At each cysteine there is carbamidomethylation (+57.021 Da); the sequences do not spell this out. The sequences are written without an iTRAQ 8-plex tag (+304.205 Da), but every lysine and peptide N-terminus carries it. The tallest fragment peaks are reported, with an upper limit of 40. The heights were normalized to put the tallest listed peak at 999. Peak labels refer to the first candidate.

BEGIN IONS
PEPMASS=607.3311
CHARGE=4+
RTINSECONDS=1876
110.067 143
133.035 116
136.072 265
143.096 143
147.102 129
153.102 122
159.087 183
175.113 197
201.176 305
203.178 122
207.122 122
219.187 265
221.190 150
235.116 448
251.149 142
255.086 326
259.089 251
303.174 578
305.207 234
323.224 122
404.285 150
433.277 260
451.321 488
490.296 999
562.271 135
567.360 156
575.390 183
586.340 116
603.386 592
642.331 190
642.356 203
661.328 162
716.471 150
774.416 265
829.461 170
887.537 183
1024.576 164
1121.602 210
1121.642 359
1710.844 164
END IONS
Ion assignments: y2+ +QR at 303.17, y5+ +SGD at 562.27, y6+ +V at 661.33, y7+ +I at 774.42, y9+ +HL at 1024.58, y10+ +P at 1121.60, y16+ at 1710.84, b1+ +Q at 433.28, b2+ +G at 490.30, b3+ +L at 603.39, b4+ +L at 716.47, b3-NH3+ at 586.34, a3+ at 575.39
Proposed peptide: QGLLCGSDGLPHLIVSGDQR
Est. probability: 90%
Modifications: only the fixed ones
Formula: C96[13C]7H172N31[15N]O33S
Theoretical neutral mass: 2425.2690 Da
Error: +10.8 ppm
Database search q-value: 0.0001
Residues the ladder does not order: C5-L10, H12-L13, S16-D18, Q19-R20

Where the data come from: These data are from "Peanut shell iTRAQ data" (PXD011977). In terms of species, the sample is from Arachis hypogaea. Recorded for this sample: run type: fraction series; material: shell; extract: high-pH reversed-phase peptide fraction; itraq channels: mixed treatment conditions. Digestion enzyme: trypsin. MS instrument: TripleTOF 5600.